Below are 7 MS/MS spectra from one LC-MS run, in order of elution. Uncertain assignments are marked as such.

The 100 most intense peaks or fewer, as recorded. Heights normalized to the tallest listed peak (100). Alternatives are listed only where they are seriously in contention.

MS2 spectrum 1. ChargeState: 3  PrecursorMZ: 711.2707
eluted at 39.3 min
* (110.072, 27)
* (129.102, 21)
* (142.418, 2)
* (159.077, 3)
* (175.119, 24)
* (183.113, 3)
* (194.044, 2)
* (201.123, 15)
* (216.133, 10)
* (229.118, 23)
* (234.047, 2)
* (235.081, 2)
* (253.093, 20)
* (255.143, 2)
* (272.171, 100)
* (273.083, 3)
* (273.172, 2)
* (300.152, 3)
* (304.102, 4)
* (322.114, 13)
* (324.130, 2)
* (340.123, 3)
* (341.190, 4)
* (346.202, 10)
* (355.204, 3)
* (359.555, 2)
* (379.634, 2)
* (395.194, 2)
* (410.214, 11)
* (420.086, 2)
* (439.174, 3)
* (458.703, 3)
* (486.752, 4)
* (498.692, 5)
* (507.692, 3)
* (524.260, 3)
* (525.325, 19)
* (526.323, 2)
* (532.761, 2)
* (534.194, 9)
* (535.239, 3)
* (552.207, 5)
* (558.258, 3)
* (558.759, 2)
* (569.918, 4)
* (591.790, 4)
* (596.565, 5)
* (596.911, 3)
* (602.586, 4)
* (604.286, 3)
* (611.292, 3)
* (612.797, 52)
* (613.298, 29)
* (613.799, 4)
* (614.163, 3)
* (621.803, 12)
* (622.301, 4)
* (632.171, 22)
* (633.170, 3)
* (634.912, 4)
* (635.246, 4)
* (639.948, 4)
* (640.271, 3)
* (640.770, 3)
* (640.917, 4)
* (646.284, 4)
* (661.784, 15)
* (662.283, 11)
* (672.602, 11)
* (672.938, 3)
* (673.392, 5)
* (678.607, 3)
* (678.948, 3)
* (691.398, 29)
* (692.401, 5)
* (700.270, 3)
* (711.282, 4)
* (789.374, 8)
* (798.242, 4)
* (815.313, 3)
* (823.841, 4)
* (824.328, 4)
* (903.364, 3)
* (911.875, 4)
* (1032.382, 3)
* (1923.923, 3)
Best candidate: IDASKNEEDEGHS(+79.97)NSS(+79.97)PR
How sure: 0.55
Competing matches: IDASKNEEDEGHSNS(+79.97)S(+79.97)PR (prob. 0.35)
The doubt is over which residue is modified.
Annotated peaks, taking the likeliest candidate: 110.072 is immonium H, 175.119 is y1, 201.123 is a2, 229.118 is b2, 255.143 is y2-NH3, 272.171 is y2, 300.152 is b3, 324.130 is internal EGH, 341.190 is y3-H3PO4, 439.174 is y3, 678.607 is p-H3PO4^3, 678.948 is p-H3PO4^3 iso1, 824.328 is y14-H3PO4^2, 1032.382 is y9-H3PO4

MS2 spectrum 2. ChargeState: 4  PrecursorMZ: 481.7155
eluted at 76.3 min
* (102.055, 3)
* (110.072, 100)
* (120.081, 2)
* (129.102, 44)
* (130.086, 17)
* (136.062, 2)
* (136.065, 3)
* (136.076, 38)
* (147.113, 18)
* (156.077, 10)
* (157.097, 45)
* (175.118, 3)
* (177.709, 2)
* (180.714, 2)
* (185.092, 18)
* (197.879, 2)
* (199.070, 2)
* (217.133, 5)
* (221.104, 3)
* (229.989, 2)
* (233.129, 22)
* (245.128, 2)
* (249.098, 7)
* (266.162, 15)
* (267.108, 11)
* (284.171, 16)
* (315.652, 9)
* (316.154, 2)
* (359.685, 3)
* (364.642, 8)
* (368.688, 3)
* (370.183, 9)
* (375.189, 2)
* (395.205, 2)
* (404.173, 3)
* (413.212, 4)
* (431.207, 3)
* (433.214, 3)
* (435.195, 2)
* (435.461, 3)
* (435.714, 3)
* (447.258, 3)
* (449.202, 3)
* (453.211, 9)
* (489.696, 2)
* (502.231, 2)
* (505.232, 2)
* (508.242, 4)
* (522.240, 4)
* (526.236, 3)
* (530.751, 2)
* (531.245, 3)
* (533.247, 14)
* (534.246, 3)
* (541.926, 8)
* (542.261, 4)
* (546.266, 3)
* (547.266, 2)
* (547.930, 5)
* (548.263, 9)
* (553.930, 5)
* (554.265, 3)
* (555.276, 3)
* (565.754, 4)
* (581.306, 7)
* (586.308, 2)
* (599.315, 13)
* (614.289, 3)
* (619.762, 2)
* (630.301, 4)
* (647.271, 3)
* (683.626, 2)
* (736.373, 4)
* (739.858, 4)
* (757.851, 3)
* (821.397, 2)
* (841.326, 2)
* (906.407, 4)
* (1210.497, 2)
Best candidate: SPYGS(+79.97)RSPFEHSVEHK
How sure: 0.70
Competing matches: SPYGSRS(+79.97)PFEHSVEHK (prob. 0.30)
The doubt is over which residue is modified.
Annotated peaks, taking the likeliest candidate: 102.055 is immonium E, 110.072 is immonium H, 120.081 is immonium F, 129.102 is y1-H2O, 130.086 is y1-NH3, 136.076 is immonium Y, 147.113 is y1, 157.097 is a2, 185.092 is b2, 217.133 is internal PF-CO, 245.128 is internal PF, 249.098 is internal EH-H2O, 266.162 is y2-H2O, 267.108 is internal EH, 284.171 is y2, 315.652 is b6-H3PO4^2, 316.154 is b6-H3PO4^2 iso1, 359.685 is y6-H2O^2, 364.642 is b6^2, 368.688 is y6^2, 395.205 is y3-H2O, 413.212 is y3, 433.214 is y7^2, 453.211 is internal EHSV, 526.236 is y13^3, 546.266 is y9-H2O^2, 555.276 is y9^2, 581.306 is y5-H2O, 599.315 is y5, 614.289 is b11-H3PO4^2, 630.301 is b6-H3PO4, 736.373 is y6, 739.858 is y13-H3PO4^2, 821.397 is y14-H3PO4^2

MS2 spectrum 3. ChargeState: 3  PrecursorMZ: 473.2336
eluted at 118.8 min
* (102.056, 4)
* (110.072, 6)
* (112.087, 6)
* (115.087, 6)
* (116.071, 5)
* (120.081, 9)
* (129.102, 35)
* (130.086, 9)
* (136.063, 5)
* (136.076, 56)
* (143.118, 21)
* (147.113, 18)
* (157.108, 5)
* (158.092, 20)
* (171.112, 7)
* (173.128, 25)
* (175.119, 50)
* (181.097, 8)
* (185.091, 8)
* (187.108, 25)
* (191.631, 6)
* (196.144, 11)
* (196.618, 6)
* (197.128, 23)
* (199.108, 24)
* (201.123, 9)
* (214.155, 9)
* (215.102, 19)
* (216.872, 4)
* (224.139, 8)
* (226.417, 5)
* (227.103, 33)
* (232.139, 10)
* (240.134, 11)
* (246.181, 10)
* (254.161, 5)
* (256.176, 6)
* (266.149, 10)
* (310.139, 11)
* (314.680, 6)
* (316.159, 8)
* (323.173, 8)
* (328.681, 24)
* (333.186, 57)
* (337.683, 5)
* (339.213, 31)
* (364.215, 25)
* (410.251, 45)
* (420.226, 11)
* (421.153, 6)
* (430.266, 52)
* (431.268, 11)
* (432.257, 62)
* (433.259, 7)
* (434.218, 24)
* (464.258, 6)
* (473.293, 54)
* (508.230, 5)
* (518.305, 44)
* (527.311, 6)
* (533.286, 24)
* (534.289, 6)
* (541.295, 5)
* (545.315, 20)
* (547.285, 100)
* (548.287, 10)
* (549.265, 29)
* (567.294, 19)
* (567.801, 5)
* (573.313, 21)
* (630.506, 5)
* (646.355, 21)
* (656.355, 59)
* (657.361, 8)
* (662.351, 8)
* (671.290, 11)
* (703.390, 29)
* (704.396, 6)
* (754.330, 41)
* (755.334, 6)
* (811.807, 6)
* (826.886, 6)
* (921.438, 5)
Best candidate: RVT(+79.97)AYTVDVTGR
How sure: 0.99
Competing matches: nothing close
Annotated peaks: 112.087 is immonium R-NH3, 136.076 is immonium Y, 157.108 is y1-H2O, 158.092 is y1-NH3, 173.128 is internal TV-CO, 175.119 is y1, 187.108 is internal VD-CO, 201.123 is internal TV, 215.102 is internal VD, 232.139 is y2, 256.176 is b2, 314.680 is y6-H2O^2, 316.159 is y3-NH3, 333.186 is y3, 337.683 is b6-H3PO4^2, 339.213 is b3-H3PO4, 410.251 is b4-H3PO4, 432.257 is y4, 433.259 is y4 iso1, 508.230 is b4, 547.285 is y5, 548.287 is y5 iso1, 573.313 is b5-H3PO4, 646.355 is y6, 671.290 is b5, 754.330 is b6-H2O, 755.334 is b6-H2O iso1

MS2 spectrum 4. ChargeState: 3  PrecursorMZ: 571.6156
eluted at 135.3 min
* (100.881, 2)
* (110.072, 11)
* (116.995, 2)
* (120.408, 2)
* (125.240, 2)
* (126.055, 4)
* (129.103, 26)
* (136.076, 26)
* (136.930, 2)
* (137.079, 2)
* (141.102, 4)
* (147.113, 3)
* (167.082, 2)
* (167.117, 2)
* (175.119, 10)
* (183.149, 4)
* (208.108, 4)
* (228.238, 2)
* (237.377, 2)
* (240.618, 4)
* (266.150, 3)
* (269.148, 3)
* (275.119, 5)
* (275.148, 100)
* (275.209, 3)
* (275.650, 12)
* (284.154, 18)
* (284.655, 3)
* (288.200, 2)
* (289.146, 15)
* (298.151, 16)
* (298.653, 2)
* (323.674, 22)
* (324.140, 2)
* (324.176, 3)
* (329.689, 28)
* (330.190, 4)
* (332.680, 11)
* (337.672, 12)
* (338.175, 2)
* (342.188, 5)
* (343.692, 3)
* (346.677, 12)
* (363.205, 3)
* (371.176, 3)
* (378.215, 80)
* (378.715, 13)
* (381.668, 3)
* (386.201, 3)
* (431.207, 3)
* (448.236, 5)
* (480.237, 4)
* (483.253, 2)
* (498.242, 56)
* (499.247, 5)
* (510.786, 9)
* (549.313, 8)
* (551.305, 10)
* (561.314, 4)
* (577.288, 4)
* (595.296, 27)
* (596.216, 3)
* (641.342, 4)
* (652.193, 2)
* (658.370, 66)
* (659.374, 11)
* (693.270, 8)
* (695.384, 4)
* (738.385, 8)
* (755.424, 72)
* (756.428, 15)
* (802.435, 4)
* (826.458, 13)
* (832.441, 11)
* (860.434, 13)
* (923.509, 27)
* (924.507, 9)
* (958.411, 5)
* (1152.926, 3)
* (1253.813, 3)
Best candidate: RGQSS(+79.97)PPPAPPIC(+57.02)LR
How sure: 0.55
Competing matches: RGQS(+79.97)SPPPAPPIC(+57.02)LR (prob. 0.40)
The doubt is over which residue is modified.
Annotated peaks, taking the likeliest candidate: 175.119 is y1, 266.150 is internal PPA, 288.200 is y2, 298.151 is b6-H3PO4^2, 298.653 is b6-H3PO4^2 iso1, 329.689 is y5^2, 330.190 is y5^2 iso1, 342.188 is b3, 346.677 is b7-H3PO4^2, 371.176 is internal PIC(+57.02), 378.215 is y6^2, 378.715 is y6^2 iso1, 431.207 is y3-NH3, 448.236 is y3, 498.242 is b5-H3PO4, 499.247 is b5-H3PO4 iso1, 510.786 is y9^2, 561.314 is y4, 595.296 is b6-H3PO4, 596.216 is b5, 641.342 is y5-NH3, 658.370 is y5, 659.374 is y5 iso1, 693.270 is b6, 755.424 is y6, 756.428 is y6 iso1, 826.458 is y7, 860.434 is b9-H3PO4, 923.509 is y8, 924.507 is y8 iso1, 958.411 is b9

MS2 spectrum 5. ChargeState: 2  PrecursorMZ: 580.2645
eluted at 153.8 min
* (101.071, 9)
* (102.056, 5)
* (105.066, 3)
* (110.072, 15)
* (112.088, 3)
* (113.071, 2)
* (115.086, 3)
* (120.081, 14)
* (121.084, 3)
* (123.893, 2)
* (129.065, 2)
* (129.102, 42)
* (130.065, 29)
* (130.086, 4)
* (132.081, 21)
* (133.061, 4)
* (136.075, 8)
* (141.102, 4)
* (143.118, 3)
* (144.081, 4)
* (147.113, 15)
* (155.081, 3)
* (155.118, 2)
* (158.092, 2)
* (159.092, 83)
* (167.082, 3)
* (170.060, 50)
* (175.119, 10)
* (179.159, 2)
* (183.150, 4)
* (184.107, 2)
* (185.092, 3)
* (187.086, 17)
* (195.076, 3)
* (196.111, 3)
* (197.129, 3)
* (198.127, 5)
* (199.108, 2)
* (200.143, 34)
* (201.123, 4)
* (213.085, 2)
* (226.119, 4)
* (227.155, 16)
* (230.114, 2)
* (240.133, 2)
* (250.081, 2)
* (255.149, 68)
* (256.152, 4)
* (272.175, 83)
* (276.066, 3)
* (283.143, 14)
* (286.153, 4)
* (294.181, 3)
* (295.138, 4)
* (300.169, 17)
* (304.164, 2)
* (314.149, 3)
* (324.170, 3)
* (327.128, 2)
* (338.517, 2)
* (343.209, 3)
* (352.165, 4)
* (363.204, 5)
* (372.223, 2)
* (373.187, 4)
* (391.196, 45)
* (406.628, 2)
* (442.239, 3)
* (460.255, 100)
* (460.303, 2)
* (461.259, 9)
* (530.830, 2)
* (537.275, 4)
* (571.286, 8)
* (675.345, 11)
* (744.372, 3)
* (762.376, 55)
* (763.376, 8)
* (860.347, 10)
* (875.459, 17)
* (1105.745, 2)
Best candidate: WLSSQPS(+79.97)FK
How sure: 0.90
Competing matches: WLSS(+79.97)QPSFK (prob. 0.05)
The doubt is over which residue is modified.
Annotated peaks, taking the likeliest candidate: 101.071 is immonium Q, 120.081 is immonium F, 121.084 is immonium F iso1, 129.102 is y1-H2O, 130.086 is y1-NH3, 147.113 is y1, 159.092 is immonium W, 201.123 is internal LS, 226.119 is internal QP, 272.175 is a2, 294.181 is y2, 300.169 is b2, 363.204 is y3-H3PO4, 460.255 is y4-H3PO4, 461.259 is y4-H3PO4 iso1, 675.345 is y6-H3PO4, 762.376 is y7-H3PO4, 763.376 is y7-H3PO4 iso1, 860.347 is y7, 875.459 is y8-H3PO4

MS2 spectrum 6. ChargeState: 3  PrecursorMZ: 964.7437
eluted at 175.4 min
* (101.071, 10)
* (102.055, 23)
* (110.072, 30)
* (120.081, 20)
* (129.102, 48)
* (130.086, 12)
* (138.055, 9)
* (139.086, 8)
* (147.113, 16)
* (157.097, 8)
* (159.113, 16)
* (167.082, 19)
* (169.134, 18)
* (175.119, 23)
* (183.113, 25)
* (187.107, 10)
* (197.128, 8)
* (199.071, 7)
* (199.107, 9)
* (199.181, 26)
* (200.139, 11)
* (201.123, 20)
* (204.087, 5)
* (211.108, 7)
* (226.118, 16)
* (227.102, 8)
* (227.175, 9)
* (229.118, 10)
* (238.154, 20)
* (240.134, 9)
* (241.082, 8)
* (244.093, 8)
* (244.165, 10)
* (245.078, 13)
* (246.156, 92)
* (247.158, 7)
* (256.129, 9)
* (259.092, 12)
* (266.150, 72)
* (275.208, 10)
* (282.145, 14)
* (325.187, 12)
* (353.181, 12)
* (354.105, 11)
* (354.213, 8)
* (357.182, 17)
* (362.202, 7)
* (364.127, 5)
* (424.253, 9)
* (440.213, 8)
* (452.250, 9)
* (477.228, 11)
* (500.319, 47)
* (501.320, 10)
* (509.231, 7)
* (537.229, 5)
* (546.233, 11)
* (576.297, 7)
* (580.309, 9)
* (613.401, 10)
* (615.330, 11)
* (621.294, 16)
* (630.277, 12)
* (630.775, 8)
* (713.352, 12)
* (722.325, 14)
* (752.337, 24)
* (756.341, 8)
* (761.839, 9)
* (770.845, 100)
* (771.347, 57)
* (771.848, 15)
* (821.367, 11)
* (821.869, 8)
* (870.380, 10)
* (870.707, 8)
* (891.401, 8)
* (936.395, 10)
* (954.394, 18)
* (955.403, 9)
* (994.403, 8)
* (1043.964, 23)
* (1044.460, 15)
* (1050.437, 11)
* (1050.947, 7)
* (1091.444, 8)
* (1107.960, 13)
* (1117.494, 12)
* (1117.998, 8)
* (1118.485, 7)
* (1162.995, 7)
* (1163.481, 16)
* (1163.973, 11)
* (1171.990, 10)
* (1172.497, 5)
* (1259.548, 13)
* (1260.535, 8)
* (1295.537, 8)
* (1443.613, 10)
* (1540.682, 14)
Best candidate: SVS(+79.97)PVQDLDDDTPPSPAHSDMPYDAR
How sure: 0.95
Competing matches: S(+79.97)VSPVQDLDDDTPPSPAHSDMPYDAR (prob. 0.05)
The doubt is over which residue is modified.
Annotated peaks, taking the likeliest candidate: 101.071 is immonium Q, 110.072 is immonium H, 159.113 is a2, 169.134 is internal PV-CO, 175.119 is y1, 187.107 is b2, 197.128 is internal PV, 199.107 is internal TP, 201.123 is internal DL-CO, 229.118 is internal DL, 244.093 is internal QD, 246.156 is y2, 247.158 is y2 iso1, 256.129 is b3-H3PO4, 282.145 is internal PPS, 325.187 is internal PVQ, 353.181 is b4-H3PO4, 354.105 is b3, 364.127 is internal VS(+79.97)P, 440.213 is internal PVQD, 452.250 is b5-H3PO4, 537.229 is y9-H2O^2, 546.233 is y9^2, 580.309 is b6-H3PO4, 621.294 is y5, 630.277 is y11^2, 630.775 is y11^2 iso1, 722.325 is y13^2, 752.337 is y6, 761.839 is y14-H2O^2, 770.845 is y14^2, 771.347 is y14^2 iso1, 771.848 is y14^2 iso2, 821.367 is y15^2, 821.869 is y15^2 iso1, 870.380 is y16-NH3^2, 936.395 is y17^2, 954.394 is y8, 955.403 is y8 iso1, 1050.437 is y19^2, 1050.947 is y19^2 iso1, 1091.444 is y9, 1107.960 is y20^2, 1162.995 is y21-H2O^2, 1163.481 is y21-NH3^2, 1163.973 is y21-NH3^2 iso1, 1171.990 is y21^2, 1172.497 is y21^2 iso1, 1259.548 is y11, 1443.613 is y13, 1540.682 is y14

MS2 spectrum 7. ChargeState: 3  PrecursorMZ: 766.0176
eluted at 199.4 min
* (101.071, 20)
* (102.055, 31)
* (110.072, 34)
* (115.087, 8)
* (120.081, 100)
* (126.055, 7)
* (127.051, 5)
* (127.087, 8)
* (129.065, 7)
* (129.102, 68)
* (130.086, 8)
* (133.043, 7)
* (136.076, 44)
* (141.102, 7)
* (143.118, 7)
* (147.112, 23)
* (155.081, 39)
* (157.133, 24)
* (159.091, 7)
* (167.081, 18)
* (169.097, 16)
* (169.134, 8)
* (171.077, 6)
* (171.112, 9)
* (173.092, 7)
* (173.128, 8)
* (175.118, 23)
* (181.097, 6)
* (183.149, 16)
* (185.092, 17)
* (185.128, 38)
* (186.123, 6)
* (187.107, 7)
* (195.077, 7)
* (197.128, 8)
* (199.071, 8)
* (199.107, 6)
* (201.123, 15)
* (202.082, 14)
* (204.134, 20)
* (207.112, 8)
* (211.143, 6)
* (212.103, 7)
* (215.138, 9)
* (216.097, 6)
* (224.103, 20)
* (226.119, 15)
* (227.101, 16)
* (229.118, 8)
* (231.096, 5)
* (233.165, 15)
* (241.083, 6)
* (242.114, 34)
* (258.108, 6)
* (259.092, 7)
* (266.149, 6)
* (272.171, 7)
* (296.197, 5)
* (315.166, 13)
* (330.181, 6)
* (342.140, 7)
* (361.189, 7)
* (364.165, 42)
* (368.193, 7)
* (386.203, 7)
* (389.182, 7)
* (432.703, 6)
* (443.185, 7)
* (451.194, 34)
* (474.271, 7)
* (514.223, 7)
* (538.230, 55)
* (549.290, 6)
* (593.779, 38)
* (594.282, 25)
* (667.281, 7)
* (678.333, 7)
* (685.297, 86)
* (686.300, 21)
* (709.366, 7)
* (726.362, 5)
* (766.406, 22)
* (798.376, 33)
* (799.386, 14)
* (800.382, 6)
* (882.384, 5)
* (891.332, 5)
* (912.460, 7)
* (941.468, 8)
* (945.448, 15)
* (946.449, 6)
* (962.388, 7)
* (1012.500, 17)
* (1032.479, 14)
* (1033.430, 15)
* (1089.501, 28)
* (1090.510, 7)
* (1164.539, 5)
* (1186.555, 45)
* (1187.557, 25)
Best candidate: IANSLT(+79.97)GSNTAPGSFLFSSC(+57.02)GK
How sure: 0.35
Competing matches: IANSLTGS(+79.97)NTAPGSFLFSSC(+57.02)GK (prob. 0.35); IANSLTGSNT(+79.97)APGSFLFSSC(+57.02)GK (prob. 0.15); IANS(+79.97)LTGSNTAPGSFLFSSC(+57.02)GK (prob. 0.10)
The doubt is over which residue is modified.
Annotated peaks, taking the likeliest candidate: 120.081 is immonium F, 127.087 is internal PG-CO, 129.102 is y1-H2O, 130.086 is y1-NH3, 133.043 is immonium C(cam), 141.102 is internal AP-CO, 147.112 is y1, 155.081 is internal PG, 157.133 is a2, 169.097 is internal AP, 173.092 is internal TA, 173.128 is internal SL-CO, 185.128 is b2, 186.123 is y2-H2O, 187.107 is y2-NH3, 201.123 is internal SL, 202.082 is internal NS, 204.134 is y2, 216.097 is internal NT, 224.103 is internal PGS-H2O, 226.119 is internal APG, 242.114 is internal PGS, 315.166 is internal NSL, 364.165 is y3, 368.193 is b4-H2O, 386.203 is b4, 389.182 is internal PGSF, 451.194 is y4, 538.230 is y5, 593.779 is y11^2, 594.282 is y11^2 iso1, 667.281 is y6-H2O, 685.297 is y6, 686.300 is y6 iso1, 798.376 is y7, 799.386 is y7 iso1, 800.382 is y7 iso2, 941.468 is b10-H3PO4, 945.448 is y8, 946.449 is y8 iso1, 1012.500 is b11-H3PO4, 1032.479 is y9, 1089.501 is y10, 1090.510 is y10 iso1, 1186.555 is y11, 1187.557 is y11 iso1

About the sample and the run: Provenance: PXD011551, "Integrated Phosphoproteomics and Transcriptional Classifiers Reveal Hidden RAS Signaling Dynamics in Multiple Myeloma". The analysed material came from Homo sapiens. Sample details: health: multiple myeloma; strain: AMO-1; extract: phosphopeptide enrichment (Fe3+-IMAC). Protease for the digest: trypsin. Instrument used: Q Exactive Plus. Fragmentation used: HCD.